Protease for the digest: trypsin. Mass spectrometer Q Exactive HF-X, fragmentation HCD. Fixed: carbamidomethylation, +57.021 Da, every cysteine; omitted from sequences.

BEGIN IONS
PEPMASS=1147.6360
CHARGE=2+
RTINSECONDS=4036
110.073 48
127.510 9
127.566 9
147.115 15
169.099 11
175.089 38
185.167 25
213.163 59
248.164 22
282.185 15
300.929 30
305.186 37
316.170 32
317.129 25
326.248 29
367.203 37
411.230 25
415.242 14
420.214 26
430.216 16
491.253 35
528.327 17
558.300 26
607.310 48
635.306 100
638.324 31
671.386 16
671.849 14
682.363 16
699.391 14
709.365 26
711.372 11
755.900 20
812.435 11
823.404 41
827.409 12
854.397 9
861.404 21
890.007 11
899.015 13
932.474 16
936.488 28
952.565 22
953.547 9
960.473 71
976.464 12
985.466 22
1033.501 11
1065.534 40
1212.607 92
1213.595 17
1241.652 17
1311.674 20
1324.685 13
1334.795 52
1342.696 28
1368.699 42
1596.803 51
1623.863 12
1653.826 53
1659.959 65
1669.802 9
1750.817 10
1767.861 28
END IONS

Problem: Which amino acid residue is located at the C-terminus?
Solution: Lysine (K)

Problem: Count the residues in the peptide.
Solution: It contains 21 residues.

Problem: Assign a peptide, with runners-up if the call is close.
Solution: (pyro)-QIAAMHPEVPLATPALLFYTK
P(correct): 0.99

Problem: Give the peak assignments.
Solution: 110.073 = H immonium; 147.115 = y(1); 248.164 = y(2); 282.185 = int. PLA; 367.203 = b(4); 411.230 = y(3); 558.300 = y(4); 607.310 = a(6); 635.306 = b(6); 671.386 = y(5); 671.849 = b(13)++; 711.372 = b(14)-H2O++; 755.900 = b(15)++; 861.404 = b(8); 890.007 = y(16)-H2O++; 899.015 = y(16)++; 932.474 = a(9); 952.565 = y(8); 960.473 = b(9); 1241.652 = b(12); 1324.685 = b(13)-H2O; 1334.795 = y(12); 1342.696 = b(13); 1659.959 = y(15)
Probable second peptide in the scan: LVIWNGPM(ox)GVFELNAFADGTK, charge 2, m/z 1148.09; its peaks: 213.163 = b(2); 305.186 = y(3); 326.248 = b(3); 420.214 = y(4); 491.253 = y(5); 638.324 = y(6); 709.365 = y(7); 823.404 = y(8); 936.488 = y(9); 1065.534 = y(10); 1212.607 = y(11); 1311.674 = y(12); 1368.699 = y(13); 1669.802 = y(16)